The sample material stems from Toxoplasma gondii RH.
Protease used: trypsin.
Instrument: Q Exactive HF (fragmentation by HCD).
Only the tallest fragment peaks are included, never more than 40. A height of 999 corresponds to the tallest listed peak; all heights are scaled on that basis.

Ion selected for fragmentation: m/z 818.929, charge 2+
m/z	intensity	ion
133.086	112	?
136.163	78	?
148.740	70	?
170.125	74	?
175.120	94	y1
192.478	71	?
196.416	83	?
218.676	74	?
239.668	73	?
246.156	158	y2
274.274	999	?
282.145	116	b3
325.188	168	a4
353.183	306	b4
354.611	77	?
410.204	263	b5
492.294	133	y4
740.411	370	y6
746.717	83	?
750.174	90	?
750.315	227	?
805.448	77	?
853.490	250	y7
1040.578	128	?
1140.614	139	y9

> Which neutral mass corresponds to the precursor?
1635.843 Da, the result of (m/z minus 1.00728) times 2.

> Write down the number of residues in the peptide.
15 residues.

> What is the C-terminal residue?
That is arginine (R).

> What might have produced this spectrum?
[-17.0265]-QLGAGSTWITFFVAR (secure, 99%)